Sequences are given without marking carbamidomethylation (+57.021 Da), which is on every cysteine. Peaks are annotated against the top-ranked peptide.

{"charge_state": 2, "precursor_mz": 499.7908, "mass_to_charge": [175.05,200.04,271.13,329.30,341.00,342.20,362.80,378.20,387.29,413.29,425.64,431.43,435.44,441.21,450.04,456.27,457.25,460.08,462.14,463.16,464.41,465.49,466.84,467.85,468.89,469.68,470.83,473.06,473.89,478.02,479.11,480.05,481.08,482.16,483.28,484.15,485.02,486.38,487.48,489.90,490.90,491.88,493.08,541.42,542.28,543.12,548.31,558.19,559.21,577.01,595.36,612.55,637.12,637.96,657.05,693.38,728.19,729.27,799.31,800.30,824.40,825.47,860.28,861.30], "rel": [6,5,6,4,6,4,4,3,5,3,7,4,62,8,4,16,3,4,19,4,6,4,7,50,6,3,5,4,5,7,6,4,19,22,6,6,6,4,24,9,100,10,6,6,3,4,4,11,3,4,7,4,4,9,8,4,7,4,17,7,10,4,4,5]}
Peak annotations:
175.05  y1
558.19  y5
657.05  y6
799.31  y8
200.04  b2
441.21  b5
824.40  b9
490.90  precursor-H2O^2
559.21  y5+i
800.30  y8+i
825.47  b9+i
Putative IDs:
#1 AQAAVAKPSR: 0.99
Formula: C42H75N15O13
Monoisotopic mass: 997.5669 Da
Precursor error: +0.2 ppm
Explained intensity: 29%
Bond coverage: 4 of 9
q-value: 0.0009
Source protein: Dynein heavy chain (CHLRE_01g021950v5, A0A2K3E6A9)
Organism: Chlamydomonas reinhardtii
Measured neutral mass: 997.567 Da
Order not shown by the fragments: A1-Q2, A6-S9

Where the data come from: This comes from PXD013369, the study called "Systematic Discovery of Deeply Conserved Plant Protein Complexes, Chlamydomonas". The specimen is from Chlamydomonas reinhardtii. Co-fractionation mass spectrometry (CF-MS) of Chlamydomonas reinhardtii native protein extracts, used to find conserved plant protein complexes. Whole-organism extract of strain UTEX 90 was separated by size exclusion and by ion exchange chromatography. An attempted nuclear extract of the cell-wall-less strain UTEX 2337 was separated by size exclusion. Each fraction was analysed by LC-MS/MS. For digestion, trypsin was used. The fragment scans are low resolution (about ±0.5 m/z).